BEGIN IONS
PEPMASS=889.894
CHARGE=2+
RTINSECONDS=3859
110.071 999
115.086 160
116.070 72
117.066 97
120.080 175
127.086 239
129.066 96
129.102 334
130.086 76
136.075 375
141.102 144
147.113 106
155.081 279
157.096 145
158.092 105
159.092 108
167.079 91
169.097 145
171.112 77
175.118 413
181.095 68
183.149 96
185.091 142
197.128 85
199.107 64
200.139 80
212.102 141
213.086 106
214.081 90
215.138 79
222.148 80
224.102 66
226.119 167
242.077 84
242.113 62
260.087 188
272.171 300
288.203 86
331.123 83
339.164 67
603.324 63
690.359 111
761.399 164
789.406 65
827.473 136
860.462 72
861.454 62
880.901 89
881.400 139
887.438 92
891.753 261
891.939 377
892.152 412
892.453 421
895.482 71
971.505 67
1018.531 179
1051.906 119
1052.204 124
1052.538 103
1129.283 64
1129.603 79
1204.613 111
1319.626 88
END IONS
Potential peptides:
1) (cam)-SDAEDGEGTVASWELR (65%)
2) SD(cam)AEDGEGTVASWELR (5%)
Positional isomers that this scan does not fully resolve.
Peak identities (top candidate): y1 (175.12) | b2 (260.09) | y9 (1018.53) | y6 (761.40) | precursor-H2O 2+ M+1 (881.40) | y11 (1204.61) | y5 (690.36) | Imm-W (159.09) | y1-NH3 (158.09) | a1 (117.07) | precursor-H2O 2+ (880.90) | y12 (1319.63) | y2 (288.20) | b2-H2O (242.08) | b3 (331.12) | y7 (860.46) | y4 (603.32)

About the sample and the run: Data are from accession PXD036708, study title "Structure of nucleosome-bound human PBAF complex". The sample derives from Homo sapiens. The sample: strain: Expi293F; material: purified recombinant PBAF complex bound to acetylated nucleosome; treatment: DSS cross-linking with ADP-BeF3. Proteolysis: trypsin. Spectra were recorded on Q Exactive using HCD fragmentation.